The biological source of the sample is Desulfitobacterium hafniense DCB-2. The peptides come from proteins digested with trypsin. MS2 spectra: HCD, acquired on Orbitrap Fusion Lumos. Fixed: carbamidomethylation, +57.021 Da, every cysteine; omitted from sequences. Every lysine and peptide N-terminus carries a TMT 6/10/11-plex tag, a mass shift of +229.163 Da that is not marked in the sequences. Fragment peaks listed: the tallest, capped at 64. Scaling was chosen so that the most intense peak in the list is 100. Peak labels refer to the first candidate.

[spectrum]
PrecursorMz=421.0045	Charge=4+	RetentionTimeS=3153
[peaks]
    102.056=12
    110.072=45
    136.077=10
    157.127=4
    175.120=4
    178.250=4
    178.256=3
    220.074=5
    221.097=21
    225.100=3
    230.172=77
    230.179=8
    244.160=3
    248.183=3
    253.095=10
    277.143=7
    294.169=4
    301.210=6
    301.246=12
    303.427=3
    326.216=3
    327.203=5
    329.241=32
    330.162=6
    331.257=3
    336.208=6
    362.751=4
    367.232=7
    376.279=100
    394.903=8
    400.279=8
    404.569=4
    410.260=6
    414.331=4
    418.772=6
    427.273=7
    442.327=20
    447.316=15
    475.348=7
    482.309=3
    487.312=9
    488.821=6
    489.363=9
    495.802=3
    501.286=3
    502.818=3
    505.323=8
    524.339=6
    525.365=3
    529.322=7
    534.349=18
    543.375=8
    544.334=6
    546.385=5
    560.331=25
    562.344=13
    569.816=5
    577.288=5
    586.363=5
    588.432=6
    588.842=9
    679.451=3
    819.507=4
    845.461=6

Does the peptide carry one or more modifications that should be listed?
None.

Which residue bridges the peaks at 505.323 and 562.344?
A residue mass of 57.021, that of glycine (G), matches the observed gap of 57.021.

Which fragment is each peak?
376.279 -> y(1) +K; 505.323 -> y(2) +E; 562.344 -> y(3) +G; 845.461 -> y(6) +PAD; 501.286 -> y(7)²⁺ +R; 569.816 -> y(8)²⁺ +H; 329.241 -> b(1) +V; 442.327 -> b(2) +L; 543.375 -> b(3) +T; 418.772 -> b(5)²⁺ +HR; 502.818 -> b(7)²⁺ +PA; 560.331 -> b(8)²⁺ +D; 588.842 -> b(9)²⁺ +G; 487.312 -> y(2)-H2O; 244.160 -> y(2)-H2O²⁺; 544.334 -> y(3)-H2O; 525.365 -> b(3)-H2O; 819.507 -> b(5)-NH3; 410.260 -> b(5)-NH3²⁺; 301.246 -> a(1); 414.331 -> a(2); 294.169 -> internal HR; 102.056 -> imm. E; 110.072 -> imm. H; 230.172 -> cleaved tag

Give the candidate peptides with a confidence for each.
VLTHRPADGEK
ID confidence: 0.99

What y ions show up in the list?
y1, y2, y3, y6, y7 and y8.

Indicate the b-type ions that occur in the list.
b1, b2, b3, b5, b7, b8 and b9.